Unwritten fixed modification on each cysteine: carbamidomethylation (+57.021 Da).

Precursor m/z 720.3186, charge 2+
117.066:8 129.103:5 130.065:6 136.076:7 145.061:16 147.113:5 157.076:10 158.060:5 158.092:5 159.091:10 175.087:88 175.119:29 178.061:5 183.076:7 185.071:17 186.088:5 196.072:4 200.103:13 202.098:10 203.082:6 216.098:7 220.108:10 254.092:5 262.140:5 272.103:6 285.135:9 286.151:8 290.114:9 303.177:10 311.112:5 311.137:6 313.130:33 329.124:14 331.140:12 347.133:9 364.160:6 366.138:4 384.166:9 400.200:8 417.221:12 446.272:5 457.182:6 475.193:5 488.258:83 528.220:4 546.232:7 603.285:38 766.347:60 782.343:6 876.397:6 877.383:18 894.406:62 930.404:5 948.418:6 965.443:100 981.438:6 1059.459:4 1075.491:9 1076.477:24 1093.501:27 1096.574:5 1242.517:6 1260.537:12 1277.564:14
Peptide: GSW(ox)QAQYDANQR
Certainty: 90%
Modified residues: oxidation on W3; Precursor mass error: +0.1 ppm; Protein match: SFRICE_009838 (LOC126912939, A0A2H1VS98); Protein positions: 37-48; Organism: Spodoptera frugiperda; Order taken from the database: G1-S2
Assigned peaks: 117.066 -> a2 | 136.076 -> immonium Y | 145.061 -> b2 | 158.092 -> y1-NH3 | 159.091 -> immonium W | 175.119 -> y1 | 186.088 -> internal AN | 200.103 -> internal QA | 272.103 -> internal SW(ox)-H2O | 286.151 -> y2-NH3 | 290.114 -> internal SW(ox) | 303.177 -> y2 | 329.124 -> b3-H2O | 331.140 -> internal W(ox)Q | 347.133 -> b3 | 417.221 -> y3 | 457.182 -> b4-H2O | 475.193 -> b4 | 488.258 -> y4 | 528.220 -> b5-H2O | 546.232 -> b5 | 603.285 -> y5 | 766.347 -> y6 | 876.397 -> y7-H2O | 877.383 -> y7-NH3 | 894.406 -> y7 | 948.418 -> y8-NH3 | 965.443 -> y8 | 1075.491 -> y9-H2O | 1076.477 -> y9-NH3 | 1093.501 -> y9 | 1277.564 -> y10-H2O

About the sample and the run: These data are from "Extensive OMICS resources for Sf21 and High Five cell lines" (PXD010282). Species listed for the study: Spodoptera frugiperda and Trichoplusia ni. Experimental condition: strain: Sf21; material: cells; extract: tryptic peptides, high pH reversed-phase prefractionated; method: MaxQuant Andromeda peak list, HCD FTMS. Digestion was done with trypsin. Peaks come from MaxQuant's processed lists, in which most multiply charged fragments are given as 1+.